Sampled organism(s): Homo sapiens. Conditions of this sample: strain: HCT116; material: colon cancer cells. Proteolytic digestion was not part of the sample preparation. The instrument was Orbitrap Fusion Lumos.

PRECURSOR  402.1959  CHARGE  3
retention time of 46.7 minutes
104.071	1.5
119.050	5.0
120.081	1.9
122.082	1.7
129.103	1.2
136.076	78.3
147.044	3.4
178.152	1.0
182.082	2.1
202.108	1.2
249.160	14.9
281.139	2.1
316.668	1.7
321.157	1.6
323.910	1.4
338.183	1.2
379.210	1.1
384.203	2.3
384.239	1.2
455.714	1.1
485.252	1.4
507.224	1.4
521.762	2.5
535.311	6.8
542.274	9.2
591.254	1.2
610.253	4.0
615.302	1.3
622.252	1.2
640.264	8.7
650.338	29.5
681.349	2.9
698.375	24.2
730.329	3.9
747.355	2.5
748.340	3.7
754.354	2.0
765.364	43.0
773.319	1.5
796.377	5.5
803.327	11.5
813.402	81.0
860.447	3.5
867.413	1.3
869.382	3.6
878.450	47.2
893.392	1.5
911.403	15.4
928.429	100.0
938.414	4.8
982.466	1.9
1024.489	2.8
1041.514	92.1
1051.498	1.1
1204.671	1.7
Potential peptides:
1) YIDDRGFRY, probability 0.99
Formula: C55H77N15O16; Calculated monoisotopic mass: 1203.5673 Da; Error: -1.2 ppm; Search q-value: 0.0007; From protein: Suppressor of tumorigenicity 14 protein (ST14, Q9Y5Y6); Position in protein: 658-666; Order taken from the database: none
Identified fragments: 120.081 [imm(F)] | 136.076 [imm(Y)] | 182.082 [y1] | 249.160 [a2] | 321.157 [y2-NH3] | 338.183 [y2] | 455.714 [y7-H2O++] | 485.252 [y3] | 542.274 [y4] | 681.349 [y5-NH3] | 698.375 [y5] | 796.377 [y6-NH3] | 813.402 [y6] | 911.403 [y7-NH3] | 928.429 [y7] | 1024.489 [y8-NH3] | 1041.514 [y8]